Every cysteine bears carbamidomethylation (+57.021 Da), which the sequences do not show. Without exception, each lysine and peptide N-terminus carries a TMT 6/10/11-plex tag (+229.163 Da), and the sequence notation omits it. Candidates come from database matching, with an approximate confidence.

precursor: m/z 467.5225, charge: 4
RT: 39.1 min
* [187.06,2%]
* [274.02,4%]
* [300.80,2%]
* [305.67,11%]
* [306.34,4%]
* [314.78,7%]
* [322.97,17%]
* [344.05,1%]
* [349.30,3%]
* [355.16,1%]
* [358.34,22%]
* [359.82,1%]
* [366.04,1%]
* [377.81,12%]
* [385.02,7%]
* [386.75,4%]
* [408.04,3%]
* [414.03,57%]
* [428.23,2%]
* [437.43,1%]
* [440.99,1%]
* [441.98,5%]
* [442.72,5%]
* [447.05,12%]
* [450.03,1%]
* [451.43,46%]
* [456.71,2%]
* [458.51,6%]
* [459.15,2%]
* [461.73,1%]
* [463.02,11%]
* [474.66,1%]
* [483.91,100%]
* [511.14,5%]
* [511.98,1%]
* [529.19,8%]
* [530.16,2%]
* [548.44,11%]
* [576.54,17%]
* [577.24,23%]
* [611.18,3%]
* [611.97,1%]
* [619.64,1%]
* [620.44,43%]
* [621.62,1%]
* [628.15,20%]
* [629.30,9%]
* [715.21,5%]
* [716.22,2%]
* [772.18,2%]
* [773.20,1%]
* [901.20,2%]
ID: VVTVSGEPEQVHK - 0.99
Modified residues: only the fixed ones
Molecular formula: C77[13C]8H141N19[15N]2O25
Theoretical neutral mass: 1866.0617 Da
Intensity explained: 80%
Bond coverage: 6 of 12
From protein: RNA-binding protein Nova-2 (Nova2, A0A1W2P872)
Position in protein: 179-191
Taxon: Mus musculus
Fragment annotation: 483.91 y6²⁺, 414.03 y9³⁺, 451.43 b7²⁺, 620.44 y9²⁺, 577.24 y8²⁺, 358.34 b5²⁺, 628.15 b4 or b10²⁺, 322.97 y6³⁺, 377.81 b6-H2O²⁺, 447.05 y10³⁺, 463.02 prec-H2O⁴⁺, 548.44 y7²⁺, 529.19 b3, 511.14 b3-H2O, 715.21 b5, 386.75 b6²⁺, 901.20 b7, 716.22 b5 isotope, 428.23 b2, 772.18 b6, 530.16 b3 isotope, 511.98 b3-H2O isotope, 773.20 b6 isotope

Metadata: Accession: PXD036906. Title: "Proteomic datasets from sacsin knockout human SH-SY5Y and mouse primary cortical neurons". The sample originates from Mus musculus. Cleavage enzyme: trypsin. Frag. method: CID. MS2 resolution: low (0.5 m/z tolerance).